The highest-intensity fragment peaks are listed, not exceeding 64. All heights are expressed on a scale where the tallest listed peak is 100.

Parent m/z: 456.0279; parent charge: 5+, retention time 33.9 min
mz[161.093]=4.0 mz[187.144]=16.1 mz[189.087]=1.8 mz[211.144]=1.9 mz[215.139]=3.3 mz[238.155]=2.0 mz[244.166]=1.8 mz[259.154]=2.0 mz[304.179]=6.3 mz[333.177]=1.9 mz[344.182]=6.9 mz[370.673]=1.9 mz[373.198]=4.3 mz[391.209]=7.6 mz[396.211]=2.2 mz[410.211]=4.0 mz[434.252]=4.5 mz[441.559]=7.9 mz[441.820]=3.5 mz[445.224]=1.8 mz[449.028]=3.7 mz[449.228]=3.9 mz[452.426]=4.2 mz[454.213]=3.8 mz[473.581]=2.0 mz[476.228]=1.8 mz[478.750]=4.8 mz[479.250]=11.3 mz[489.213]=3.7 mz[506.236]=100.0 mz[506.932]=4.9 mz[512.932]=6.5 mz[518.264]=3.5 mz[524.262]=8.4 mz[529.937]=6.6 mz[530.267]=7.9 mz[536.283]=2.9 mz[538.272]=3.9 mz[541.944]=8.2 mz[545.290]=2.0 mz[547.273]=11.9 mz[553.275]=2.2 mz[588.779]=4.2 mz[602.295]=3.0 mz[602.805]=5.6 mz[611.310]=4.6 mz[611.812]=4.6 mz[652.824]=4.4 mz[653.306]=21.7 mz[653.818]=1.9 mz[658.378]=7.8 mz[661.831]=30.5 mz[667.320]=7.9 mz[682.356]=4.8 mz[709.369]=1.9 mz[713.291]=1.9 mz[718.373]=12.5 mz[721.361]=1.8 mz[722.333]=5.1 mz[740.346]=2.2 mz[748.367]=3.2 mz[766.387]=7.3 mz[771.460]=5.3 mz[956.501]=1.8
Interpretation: RFSDFSTLTQHQRTHTGEK
P(correct): 0.99
Modified residues: none | Elemental formula: C97H150N32O32 | Theoretical neutral mass: 2275.1094 Da | Neutral mass: 2275.103 Da | Order not shown by the fragments: R1-F2, Q12-T16, G17-K19
Marked peaks:
161.09 int. ST-28
187.14 int. TL-28
189.09 int. ST
215.14 int. TL
304.18 b2
333.18 y3
370.67 b6^2
373.20 b3-18
391.21 b3
441.56 y11^3
452.43 precursor-18^5
478.75 y8^2
479.25 y12^3
489.21 b4-17
506.24 b4
512.93 y13^3
538.27 y9-18^2
541.94 y14^3
547.27 y9^2
553.28 y5-18
602.30 y10-18^2
611.31 y10^2
611.81 y10^2 iso1
652.82 y11-18^2
653.31 b5
661.83 y11^2
709.37 y12-18^2
718.37 y12^2
722.33 b6-18
740.35 b6
956.50 y8

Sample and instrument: Taxonomy: Homo sapiens. Protease used: trypsin. Spectra were acquired by HCD fragmentation.